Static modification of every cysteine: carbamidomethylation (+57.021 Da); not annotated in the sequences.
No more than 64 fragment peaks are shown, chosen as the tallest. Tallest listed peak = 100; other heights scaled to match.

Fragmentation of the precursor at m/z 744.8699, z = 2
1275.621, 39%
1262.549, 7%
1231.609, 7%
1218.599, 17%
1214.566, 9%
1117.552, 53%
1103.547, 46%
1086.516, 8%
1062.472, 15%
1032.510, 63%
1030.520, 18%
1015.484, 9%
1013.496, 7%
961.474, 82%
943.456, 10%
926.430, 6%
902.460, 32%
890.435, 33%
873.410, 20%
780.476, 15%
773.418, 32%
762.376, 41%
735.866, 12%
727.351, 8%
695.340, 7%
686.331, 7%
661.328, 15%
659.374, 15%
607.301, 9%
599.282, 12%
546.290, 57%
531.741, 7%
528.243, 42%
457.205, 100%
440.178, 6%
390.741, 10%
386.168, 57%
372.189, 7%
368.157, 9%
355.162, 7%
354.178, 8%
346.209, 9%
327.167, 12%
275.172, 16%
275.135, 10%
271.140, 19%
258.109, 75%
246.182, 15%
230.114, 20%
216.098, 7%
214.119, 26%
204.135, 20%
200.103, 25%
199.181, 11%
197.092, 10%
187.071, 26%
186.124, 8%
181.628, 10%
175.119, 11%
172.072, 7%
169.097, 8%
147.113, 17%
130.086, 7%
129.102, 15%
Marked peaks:
  129.102 y1-H2O
  130.086 y1-NH3
  147.113 y1
  186.124 a2
  197.092 b2-NH3
  214.119 b2
  246.182 y2
  271.140 b3
  354.178 b4-H2O
  355.162 b4-NH3
  372.189 b4
  546.290 y5
  659.374 y6
  686.331 y13-H2O^2
  695.340 y13^2
  735.866 precursor-H2O^2
  773.418 y7
  902.460 y8
  926.430 b9-NH3
  943.456 b9
  1013.496 y9-NH3
  1030.520 y9
  1117.552 y10
  1218.599 y11
  1275.621 y12
Plausible peptides: {"VNGTSQENIGNEVK": "99%"}
Molecular formula: C60H101N19O25; Calculated mass: 1487.7216 Da; Mass error: +2.4 ppm; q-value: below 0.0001; Precursor neutral mass: 1487.725 Da; Residues the ladder does not order: G10-E12

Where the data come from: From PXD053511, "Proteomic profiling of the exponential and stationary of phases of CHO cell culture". Sample organism: Cricetulus griseus. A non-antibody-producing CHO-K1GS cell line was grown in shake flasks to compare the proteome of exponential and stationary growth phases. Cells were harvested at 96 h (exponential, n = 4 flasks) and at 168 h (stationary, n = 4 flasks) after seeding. Recorded for this sample: strain: CHO-K1GS (non-antibody producing); material: cell pellet; medium: CD FortiCHO with 4 mM L-glutamine; treatment: cycloheximide before harvest; dose: 100 µg/ml for 5 min; time: 96 h (exponential phase). Proteolysis: trypsin. MS instrument: Orbitrap Eclipse | fragmentation: HCD.